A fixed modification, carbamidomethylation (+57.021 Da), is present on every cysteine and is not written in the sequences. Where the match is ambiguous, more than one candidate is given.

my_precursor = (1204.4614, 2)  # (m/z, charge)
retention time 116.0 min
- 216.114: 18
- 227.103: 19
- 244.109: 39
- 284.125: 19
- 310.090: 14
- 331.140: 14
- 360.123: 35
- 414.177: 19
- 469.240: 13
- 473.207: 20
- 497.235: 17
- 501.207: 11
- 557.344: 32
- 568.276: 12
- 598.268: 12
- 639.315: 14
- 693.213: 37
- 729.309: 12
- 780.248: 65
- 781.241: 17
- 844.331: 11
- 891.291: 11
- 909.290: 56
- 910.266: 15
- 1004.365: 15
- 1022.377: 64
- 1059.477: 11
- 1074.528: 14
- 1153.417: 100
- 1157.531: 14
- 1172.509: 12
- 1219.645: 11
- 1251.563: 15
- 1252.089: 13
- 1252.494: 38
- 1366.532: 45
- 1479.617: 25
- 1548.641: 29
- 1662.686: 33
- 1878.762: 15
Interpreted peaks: [(310.090, "y2"), (693.213, "y5"), (780.248, "y6"), (909.290, "y7"), (1022.377, "y8"), (1153.417, "y9"), (1252.494, "y10"), (1366.532, "y11"), (1479.617, "y12"), (244.109, "b2"), (331.140, "b3"), (891.291, "y7-H2O"), (1004.365, "y8-H2O"), (1548.641, "y13-H3PO4"), (1662.686, "y14-H3PO4"), (1878.762, "y16-H3PO4"), (414.177, "b4-H2O"), (501.207, "b5-H2O"), (1157.531, "b11-H3PO4"), (216.114, "a2")]
Top candidate: GWSTSENS(+79.97)LNVMLESHMDCM
Probability: 90%
Runners-up: GWSTS(+79.97)ENSLNVMLESHMDCM (prob. 5%)
Positional isomers that this scan does not fully resolve.
Calculated monoisotopic mass: 2406.8990 Da
Precursor error: +3.8 ppm
Explained intensity: 67%
Backbone bonds with an ion: 11 of 19
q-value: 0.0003
Organism: Homo sapiens
Observed mass: 2406.908 Da

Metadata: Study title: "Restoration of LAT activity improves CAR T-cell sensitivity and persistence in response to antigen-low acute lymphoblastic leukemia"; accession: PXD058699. Species sampled: Homo sapiens. Sample details: strain: Jurkat (CD22BBz CAR clone) co-incubated with NALM6; material: cells; time: 15 min co-incubation; extract: phosphopeptides (TiO2 and Fe-NTA enrichment); fraction: high pH fraction 11. Protease used: trypsin. MS2 spectra: HCD, acquired on Q Exactive HF-X.